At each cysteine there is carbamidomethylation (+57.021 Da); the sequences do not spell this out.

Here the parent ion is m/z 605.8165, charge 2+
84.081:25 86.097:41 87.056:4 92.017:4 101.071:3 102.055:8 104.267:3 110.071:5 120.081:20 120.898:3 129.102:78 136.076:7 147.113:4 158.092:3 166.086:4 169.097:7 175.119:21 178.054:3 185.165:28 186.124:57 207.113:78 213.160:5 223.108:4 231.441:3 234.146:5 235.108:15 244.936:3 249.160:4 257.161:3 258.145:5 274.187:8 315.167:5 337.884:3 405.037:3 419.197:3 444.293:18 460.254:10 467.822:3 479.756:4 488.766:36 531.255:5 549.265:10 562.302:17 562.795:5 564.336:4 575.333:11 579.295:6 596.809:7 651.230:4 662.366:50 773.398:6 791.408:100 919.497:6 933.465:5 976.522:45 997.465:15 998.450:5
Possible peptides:
  SFGKESMGIVR, probability 99%
Calculated monoisotopic mass: 1209.6176 Da
Backbone bonds with an ion: 9 of 10
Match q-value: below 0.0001
Observed mass: 1209.618 Da
Residues the ladder does not order: G8-I9
Identified fragments: [(84.08, "imm. K-NH3"), (86.10, "imm. L/I"), (102.06, "imm. E"), (120.08, "imm. F"), (158.09, "y1-NH3"), (175.12, "y1"), (185.17, "int. IV-CO"), (186.12, "int. GK"), (207.11, "a2"), (213.16, "int. IV"), (235.11, "b2"), (257.16, "y2-NH3"), (258.15, "int. KE"), (274.19, "y2"), (315.17, "int. GKE"), (444.29, "y4"), (460.25, "y8^2"), (479.76, "y9-H2O^2"), (488.77, "y9^2"), (531.26, "b5-H2O"), (549.27, "b5"), (562.30, "y10^2"), (575.33, "y5"), (596.81, "parent-H2O^2"), (662.37, "y6"), (773.40, "y7-H2O"), (791.41, "y7"), (919.50, "y8"), (976.52, "y9")]

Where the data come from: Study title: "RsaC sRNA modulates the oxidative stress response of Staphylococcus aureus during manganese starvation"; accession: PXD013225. Organism: Staphylococcus aureus. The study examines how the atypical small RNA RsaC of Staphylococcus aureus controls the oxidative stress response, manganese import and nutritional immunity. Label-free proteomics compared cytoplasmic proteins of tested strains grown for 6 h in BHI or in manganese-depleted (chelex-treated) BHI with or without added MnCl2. Sample details: material: cytoplasmic proteins; method: label-free nanoLC-MS/MS. The enzyme used for digestion was trypsin.